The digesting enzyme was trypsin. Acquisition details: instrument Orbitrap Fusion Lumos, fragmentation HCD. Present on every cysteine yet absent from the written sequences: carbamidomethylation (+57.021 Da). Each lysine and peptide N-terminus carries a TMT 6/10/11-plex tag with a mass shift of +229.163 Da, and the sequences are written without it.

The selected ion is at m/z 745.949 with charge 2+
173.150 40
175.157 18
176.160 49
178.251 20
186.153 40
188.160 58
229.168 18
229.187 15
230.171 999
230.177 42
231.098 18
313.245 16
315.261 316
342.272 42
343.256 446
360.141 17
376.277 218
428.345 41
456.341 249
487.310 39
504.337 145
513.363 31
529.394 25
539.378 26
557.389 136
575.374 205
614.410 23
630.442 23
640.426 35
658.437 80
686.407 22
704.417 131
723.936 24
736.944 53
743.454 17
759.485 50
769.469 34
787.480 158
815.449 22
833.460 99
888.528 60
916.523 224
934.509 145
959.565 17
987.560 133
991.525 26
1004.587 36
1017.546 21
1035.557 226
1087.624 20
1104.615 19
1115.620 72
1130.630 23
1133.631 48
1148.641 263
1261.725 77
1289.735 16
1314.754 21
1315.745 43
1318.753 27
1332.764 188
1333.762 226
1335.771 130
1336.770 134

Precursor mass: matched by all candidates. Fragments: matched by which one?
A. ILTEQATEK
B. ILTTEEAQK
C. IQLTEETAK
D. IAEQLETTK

Choose B, ILTTEEAQK. The number of matched b and y ions is 8 for A, 16 for B, 4 for C and 4 for D.

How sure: 0.99
Annotated peaks: 230.171 [intact tag]; 231.098 [int TE]; 315.261 [a1+]; 343.256 [b1+]; 360.141 [int TEE]; 376.277 [y1+]; 428.345 [a2+]; 456.341 [b2+]; 487.310 [y2-NH3+]; 504.337 [y2+]; 529.394 [a3+]; 539.378 [b3-H2O+]; 557.389 [b3+]; 575.374 [y3+]; 630.442 [a4+]; 640.426 [b4-H2O+]; 658.437 [b4+]; 686.407 [y4-H2O+]; 704.417 [y4+]; 736.944 [precursor-H2O++]; 759.485 [a5+]; 769.469 [b5-H2O+]; 787.480 [b5+]; 815.449 [y5-H2O+]; 833.460 [y5+]; 888.528 [a6+]; 916.523 [b6+]; 934.509 [y6+]; 959.565 [a7+]; 987.560 [b7+]; 1017.546 [y7-H2O+]; 1035.557 [y7+]; 1087.624 [a8+]; 1115.620 [b8+]; 1130.630 [y8-H2O+]; 1148.641 [y8+]